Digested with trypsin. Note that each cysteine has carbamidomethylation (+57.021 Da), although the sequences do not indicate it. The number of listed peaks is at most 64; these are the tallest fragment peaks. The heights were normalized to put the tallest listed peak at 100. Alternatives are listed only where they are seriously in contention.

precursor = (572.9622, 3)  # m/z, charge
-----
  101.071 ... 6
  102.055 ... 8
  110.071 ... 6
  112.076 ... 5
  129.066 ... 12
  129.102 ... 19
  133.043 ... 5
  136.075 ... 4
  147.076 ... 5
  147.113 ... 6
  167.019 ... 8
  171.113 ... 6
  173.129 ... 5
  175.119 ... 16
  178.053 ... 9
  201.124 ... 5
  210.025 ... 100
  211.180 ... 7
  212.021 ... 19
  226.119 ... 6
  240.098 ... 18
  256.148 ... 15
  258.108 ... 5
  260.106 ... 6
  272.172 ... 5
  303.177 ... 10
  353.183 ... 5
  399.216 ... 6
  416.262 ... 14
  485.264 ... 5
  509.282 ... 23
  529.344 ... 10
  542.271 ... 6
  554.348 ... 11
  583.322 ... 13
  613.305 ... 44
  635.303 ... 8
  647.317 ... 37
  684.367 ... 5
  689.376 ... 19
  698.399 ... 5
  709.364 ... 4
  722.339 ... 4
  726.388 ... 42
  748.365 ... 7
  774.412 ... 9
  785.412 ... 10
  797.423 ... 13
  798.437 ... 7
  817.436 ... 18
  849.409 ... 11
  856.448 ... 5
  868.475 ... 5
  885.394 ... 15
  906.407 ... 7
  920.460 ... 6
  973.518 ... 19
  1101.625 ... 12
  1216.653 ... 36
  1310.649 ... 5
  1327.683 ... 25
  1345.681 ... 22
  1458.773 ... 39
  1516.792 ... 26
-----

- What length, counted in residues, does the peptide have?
  16 residues in total.

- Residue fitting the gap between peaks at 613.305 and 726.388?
  Measured gap 113.083 versus residue mass 113.084: a match to leucine or isoleucine (L/I).

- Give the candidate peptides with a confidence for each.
  RNEAAALAATTPM[Oxidation]ERV [99%]

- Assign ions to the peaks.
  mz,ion
613.305,b6
726.388,b7
647.317,y5
797.423,b8
583.322,y5-CH4SO
849.409,y7
785.412,y7-CH4SO
102.055,E immonium
748.365,y6
542.271,b5
920.460,y8
399.216,b8 2+
485.264,b10 2+
868.475,b9
856.448,y8-CH4SO
684.367,y6-CH4SO
709.364,b7-NH3
722.339,b14 2+

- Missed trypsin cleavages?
  2, on the C-terminal side of R1 and R15.

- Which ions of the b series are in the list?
  b5, b6, b7, b8, b9, b10 and b14.

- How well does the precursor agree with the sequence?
  Referenced to the computed m/z of 572.9614, the error is +1.3 ppm.

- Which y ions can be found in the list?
  y5, y6, y7 and y8.